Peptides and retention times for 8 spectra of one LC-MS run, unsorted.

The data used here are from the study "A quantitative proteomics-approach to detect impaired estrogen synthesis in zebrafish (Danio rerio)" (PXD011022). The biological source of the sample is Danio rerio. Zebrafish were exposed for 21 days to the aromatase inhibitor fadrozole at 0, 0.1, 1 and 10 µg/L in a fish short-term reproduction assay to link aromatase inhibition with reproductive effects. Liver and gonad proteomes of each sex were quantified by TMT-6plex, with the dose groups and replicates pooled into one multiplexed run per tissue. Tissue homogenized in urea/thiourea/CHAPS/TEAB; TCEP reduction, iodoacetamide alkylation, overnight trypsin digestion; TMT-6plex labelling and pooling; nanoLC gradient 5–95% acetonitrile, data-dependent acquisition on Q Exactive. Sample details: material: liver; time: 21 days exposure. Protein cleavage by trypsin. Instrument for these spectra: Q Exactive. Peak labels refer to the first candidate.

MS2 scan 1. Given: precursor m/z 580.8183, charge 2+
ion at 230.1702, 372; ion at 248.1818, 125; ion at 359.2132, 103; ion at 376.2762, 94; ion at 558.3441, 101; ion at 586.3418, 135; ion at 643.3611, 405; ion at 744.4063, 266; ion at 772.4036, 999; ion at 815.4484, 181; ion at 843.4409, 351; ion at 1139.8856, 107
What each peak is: whole tag = 230.17, b1 = 359.21, a4 = 558.34, b4 = 586.34, b5 = 643.36, a6 = 744.41, b6 = 772.40, a7 = 815.45, b7 = 843.44
Call: [TMT6plex]-EGGLGEAVLS
Confidence: 99%
Elution time: 36.6 minutes

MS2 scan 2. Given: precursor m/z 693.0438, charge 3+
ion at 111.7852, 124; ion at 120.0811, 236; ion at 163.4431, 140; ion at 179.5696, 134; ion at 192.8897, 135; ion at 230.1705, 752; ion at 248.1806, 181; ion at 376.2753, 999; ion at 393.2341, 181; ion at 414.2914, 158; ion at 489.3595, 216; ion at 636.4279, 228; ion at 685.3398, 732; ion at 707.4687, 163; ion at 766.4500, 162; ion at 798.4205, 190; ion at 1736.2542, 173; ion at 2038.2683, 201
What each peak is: F immonium = 120.08, whole tag = 230.17, y1 = 376.28, b1 = 393.23, y2 = 489.36, y3 = 636.43, b3 = 685.34, y4 = 707.47, b4 = 798.42
Call: [TMT6plex]-YYELTENDLAFIK[TMT6plex]
Confidence: 99%
Elution time: 91.9 minutes

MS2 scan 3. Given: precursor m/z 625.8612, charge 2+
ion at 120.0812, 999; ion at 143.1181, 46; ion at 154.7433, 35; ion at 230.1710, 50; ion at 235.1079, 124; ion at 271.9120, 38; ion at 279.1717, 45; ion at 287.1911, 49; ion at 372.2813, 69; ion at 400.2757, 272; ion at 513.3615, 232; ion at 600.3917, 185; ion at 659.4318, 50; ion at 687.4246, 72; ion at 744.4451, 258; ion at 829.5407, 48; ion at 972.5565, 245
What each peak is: F immonium = 120.08, whole tag = 230.17, y2 = 279.17, b1 = 287.19, a2 = 372.28, b2 = 400.28, b3 = 513.36, b4 = 600.39, a5 = 659.43, b5 = 687.42, b6 = 744.45, b8 = 972.56
Call: [TMT6plex]-GLLSSGLDFL
Confidence: 99%
Elution time: 120.9 minutes

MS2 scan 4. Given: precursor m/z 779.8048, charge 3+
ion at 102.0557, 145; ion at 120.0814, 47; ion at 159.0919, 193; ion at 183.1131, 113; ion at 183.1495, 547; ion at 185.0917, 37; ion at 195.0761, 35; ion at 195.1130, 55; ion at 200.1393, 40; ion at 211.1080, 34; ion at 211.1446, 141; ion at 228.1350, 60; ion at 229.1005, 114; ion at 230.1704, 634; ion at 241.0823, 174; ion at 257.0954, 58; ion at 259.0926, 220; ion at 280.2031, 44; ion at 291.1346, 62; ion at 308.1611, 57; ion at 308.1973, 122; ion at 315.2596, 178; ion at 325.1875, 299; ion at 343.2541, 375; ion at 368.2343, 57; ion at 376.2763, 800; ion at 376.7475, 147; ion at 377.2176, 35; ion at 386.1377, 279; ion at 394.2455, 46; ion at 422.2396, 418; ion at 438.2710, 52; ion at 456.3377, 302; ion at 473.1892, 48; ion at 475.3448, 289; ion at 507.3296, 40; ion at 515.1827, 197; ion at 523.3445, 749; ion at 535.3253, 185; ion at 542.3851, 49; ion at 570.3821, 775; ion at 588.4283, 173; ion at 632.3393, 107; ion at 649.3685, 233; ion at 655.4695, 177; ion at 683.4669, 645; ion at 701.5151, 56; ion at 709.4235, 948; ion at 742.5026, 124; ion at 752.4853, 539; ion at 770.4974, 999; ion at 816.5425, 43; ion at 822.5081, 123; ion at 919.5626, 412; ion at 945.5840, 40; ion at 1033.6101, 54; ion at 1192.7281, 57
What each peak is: F immonium = 120.08, W immonium = 159.09, internal PL-CO = 183.15, internal SP = 185.09, internal PP = 195.11, internal LN-CO = 200.14, internal PL = 211.14, internal LN = 228.14, whole tag = 230.17, internal PPL = 308.20, a1 = 315.26, internal PLN = 325.19, b1 = 343.25, y1 = 376.28, internal PPLN = 422.24, internal PLNL = 438.27, b2 = 456.34, y2 = 523.34, internal PPLNL = 535.33, a3 = 542.39, b3 = 570.38, internal PPLNLN = 649.37, a4 = 655.47, b4 = 683.47, y3 = 709.42, a5 = 742.50, b5-H2O = 752.49, b5 = 770.50, y4 = 822.51, y5 = 919.56, y6 = 1033.61
Call: [TMT6plex]-ILNLSPPLNLNPIWFK[TMT6plex]
Confidence: 99%
Elution time: 121.2 minutes

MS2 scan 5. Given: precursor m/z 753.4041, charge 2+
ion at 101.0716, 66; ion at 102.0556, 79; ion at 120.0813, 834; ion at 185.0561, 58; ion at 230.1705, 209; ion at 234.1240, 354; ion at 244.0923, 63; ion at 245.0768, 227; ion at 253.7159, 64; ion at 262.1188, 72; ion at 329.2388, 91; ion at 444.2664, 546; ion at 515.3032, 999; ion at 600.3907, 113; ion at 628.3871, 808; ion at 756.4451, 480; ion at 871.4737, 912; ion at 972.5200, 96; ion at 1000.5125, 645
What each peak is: Q immonium = 101.07, E immonium = 102.06, F immonium = 120.08, whole tag = 230.17, internal NF-CO = 234.12, internal QD = 244.09, internal DE = 245.08, internal NF = 262.12, b1 = 329.24, b2 = 444.27, b3 = 515.30, a4 = 600.39, b4 = 628.39, b5 = 756.45, b6 = 871.47, a7 = 972.52, b7 = 1000.51
Call: [TMT6plex]-VDALQDEINFL
Confidence: 99%
Elution time: 106.8 minutes

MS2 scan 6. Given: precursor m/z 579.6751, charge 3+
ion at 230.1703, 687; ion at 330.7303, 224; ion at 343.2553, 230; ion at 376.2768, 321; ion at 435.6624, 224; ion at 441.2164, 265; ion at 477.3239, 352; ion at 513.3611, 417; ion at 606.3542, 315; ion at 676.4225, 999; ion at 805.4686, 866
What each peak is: whole tag = 230.17, b1 = 343.26, y1 = 376.28, y2 = 477.32, b3 = 513.36, b4 = 676.42, b5 = 805.47
Call: [TMT6plex]-LLGYEIDQVTK[TMT6plex]
Confidence: 99%
Elution time: 76.3 minutes

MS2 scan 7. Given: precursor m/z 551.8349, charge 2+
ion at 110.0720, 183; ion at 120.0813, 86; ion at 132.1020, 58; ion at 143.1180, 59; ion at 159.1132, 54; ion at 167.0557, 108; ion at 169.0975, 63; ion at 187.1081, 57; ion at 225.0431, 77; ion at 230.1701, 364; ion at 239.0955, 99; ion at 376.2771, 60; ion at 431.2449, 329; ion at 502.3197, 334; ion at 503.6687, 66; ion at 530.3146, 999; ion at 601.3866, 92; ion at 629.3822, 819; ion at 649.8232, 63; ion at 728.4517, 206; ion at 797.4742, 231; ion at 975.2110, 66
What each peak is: y1 = 132.10, internal VS-CO = 159.11, internal VS-H2O = 169.10, internal VS = 187.11, whole tag = 230.17, b3 = 431.24, a4 = 502.32, b4 = 530.31, a5 = 601.39, b5 = 629.38, b6 = 728.45, b7-H2O = 797.47
Call: [TMT6plex]-SGGVVVSVGL
Confidence: 99%
Elution time: 50.8 minutes

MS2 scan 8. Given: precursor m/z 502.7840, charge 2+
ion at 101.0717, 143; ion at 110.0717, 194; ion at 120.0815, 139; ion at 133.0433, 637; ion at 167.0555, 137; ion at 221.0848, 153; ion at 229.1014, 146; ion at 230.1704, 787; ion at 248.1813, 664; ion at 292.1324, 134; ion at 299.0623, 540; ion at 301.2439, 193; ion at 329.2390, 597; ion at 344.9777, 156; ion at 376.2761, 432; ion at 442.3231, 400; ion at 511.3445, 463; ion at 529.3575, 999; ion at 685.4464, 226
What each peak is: C(cam) immonium = 133.04, whole tag = 230.17, y2 = 292.13, a1 = 301.24, b1 = 329.24, b2 = 442.32, b3-H2O = 511.34, b3 = 529.36
Call: [TMT6plex]-VLSPSC[Carbamidomethyl]L
Confidence: 95%
Elution time: 50.4 minutes